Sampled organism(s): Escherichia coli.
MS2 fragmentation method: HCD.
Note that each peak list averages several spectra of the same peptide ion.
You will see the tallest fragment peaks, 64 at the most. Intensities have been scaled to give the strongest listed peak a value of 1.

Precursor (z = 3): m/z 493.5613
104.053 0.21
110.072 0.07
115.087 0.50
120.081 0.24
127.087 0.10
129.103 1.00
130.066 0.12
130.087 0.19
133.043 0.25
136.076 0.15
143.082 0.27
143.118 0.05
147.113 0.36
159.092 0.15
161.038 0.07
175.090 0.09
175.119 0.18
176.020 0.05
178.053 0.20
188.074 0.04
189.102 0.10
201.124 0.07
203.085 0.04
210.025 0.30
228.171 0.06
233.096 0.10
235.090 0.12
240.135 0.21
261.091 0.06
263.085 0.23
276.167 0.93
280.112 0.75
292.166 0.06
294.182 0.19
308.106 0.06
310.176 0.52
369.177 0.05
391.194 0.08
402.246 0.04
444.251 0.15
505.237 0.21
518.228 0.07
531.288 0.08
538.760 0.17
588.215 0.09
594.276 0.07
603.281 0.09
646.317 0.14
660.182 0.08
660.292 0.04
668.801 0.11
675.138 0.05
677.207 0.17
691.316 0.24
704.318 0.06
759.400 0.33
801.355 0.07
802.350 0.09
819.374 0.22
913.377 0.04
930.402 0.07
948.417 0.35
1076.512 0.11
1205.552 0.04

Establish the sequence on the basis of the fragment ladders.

The precursor, m/z 493.5613 with charge state 3+, has neutral mass 1477.662 Da.

Reading from the C-terminal end, the y series starts at water plus a proton (19.018):
y1 175.119: +156.101 = R
y2 276.167: +101.048 = T
y3 391.194: +115.027 = D
y4 505.237: +114.043 = N
y5 691.316: +186.079 = W
y6 819.374: +128.058 = Q
y7 948.417: +129.043 = E
y8 1076.512: +128.095 = K
y9 1205.552: +129.040 = E
Difference between MH+ and the last y ion: 273.12 = perhaps S + W (order unknown)

Partial sequence: {273.12}EKEQWNDTR.

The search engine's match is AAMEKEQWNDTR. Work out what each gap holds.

273.12 Da is AAM, whose residues add up to 273.115.
Total: 1477.662 Da calculated, 1477.662 Da from the precursor.

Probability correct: 0.99
Fragment matches: 104.053 [immonium M], 115.087 [a2+], 143.082 [b2+], 159.092 [immonium W], 175.119 [y1+], 276.167 [y2+], 391.194 [y3+], 505.237 [y4+], 518.228 [internal MEKE], 538.760 [y8++], 594.276 [y9-H2O++], 603.281 [y9++], 668.801 [y10++], 691.316 [y5+], 704.318 [y11++], 802.350 [y6-NH3+], 819.374 [y6+], 930.402 [y7-H2O+], 948.417 [y7+], 1076.512 [y8+], 1205.552 [y9+]